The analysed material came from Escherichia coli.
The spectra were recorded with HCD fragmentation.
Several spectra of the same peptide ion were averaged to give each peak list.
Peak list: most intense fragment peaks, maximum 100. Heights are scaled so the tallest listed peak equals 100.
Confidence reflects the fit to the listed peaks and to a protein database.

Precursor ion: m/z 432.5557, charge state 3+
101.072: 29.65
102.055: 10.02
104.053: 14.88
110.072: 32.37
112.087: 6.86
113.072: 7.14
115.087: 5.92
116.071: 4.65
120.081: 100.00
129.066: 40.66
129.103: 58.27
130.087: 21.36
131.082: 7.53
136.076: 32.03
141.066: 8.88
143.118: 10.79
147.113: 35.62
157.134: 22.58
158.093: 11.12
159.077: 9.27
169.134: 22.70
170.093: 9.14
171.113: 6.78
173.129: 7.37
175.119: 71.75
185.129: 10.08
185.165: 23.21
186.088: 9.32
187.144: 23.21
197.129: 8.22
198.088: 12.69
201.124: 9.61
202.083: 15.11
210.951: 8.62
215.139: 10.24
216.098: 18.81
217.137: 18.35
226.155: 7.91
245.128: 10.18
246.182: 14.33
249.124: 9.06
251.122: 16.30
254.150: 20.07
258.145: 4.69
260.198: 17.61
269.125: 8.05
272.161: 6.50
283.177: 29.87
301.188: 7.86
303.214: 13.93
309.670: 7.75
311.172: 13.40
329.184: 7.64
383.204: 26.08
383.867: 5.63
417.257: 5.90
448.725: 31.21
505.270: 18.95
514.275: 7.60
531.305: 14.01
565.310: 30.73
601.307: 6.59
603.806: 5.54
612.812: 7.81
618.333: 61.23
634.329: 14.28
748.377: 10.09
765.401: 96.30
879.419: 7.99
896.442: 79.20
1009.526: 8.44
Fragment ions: [(120.081, "F immonium"), (765.401, "y6+"), (896.442, "y7+"), (175.119, "y1+"), (618.333, "y5+"), (129.066, "b2+"), (448.725, "y7++"), (101.072, "a2+"), (383.204, "y6++"), (187.144, "internal TI-CO"), (254.150, "internal GTI-H2O"), (505.270, "y8++"), (216.098, "internal GGT"), (217.137, "internal IM-CO"), (202.083, "internal SN"), (104.053, "M immonium"), (531.305, "y4+"), (303.214, "y2+"), (198.088, "internal GGT-H2O"), (158.093, "a3+"), (215.139, "internal TI"), (245.128, "internal IM"), (748.377, "y6-NH3+"), (186.088, "b3+"), (159.077, "internal GT"), (141.066, "internal GT-H2O"), (1009.526, "y8+"), (197.129, "internal TI-H2O"), (269.125, "b4-H2O+"), (612.812, "y11++"), (309.670, "y5++"), (329.184, "internal GGTI"), (514.275, "y4-NH3+"), (131.082, "internal GT-CO"), (112.087, "R-NH3 immonium"), (601.307, "y5-NH3+"), (272.161, "internal GTI"), (417.257, "y3+"), (603.806, "y11-H2O++")]
Proposed sequence: AGGTIMFSNNKR [99%]
PTMs: none
Elemental formula: C54H90N18O17S
Species: Escherichia coli
Residues the ladder does not order: none